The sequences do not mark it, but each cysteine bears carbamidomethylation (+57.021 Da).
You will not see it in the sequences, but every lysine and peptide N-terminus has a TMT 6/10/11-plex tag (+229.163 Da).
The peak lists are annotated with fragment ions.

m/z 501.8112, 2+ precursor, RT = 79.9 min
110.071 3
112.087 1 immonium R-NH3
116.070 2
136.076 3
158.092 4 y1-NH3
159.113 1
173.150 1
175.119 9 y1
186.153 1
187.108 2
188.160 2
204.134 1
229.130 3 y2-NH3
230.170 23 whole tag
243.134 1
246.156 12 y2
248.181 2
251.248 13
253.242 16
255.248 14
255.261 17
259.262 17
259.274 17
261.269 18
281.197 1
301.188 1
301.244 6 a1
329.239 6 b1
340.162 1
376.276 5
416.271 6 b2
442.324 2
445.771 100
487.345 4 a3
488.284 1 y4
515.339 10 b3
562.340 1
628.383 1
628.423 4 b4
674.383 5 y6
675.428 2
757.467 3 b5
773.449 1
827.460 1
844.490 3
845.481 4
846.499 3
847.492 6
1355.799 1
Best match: VSVIEAR 0.99
Theoretical neutral mass: 1001.6072 Da; Precursor mass error: +0.6 ppm; Bonds covered: 6 of 6; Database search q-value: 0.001; Protein's organism: Mytilus galloprovincialis; Order taken from the database: none

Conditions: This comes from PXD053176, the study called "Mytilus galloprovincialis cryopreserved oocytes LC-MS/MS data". Sample source (organism): Mytilus galloprovincialis. Sample details: material: oocytes; multiplexed conditions: seawater control, DMSO 1.5 M, ethylene glycol 1.5 M, each cryoprotectant with flash freezing or monitored slow freezing; fraction: 4. The peptides result from digestion with trypsin. Acquisition was done on LTQ Orbitrap Elite.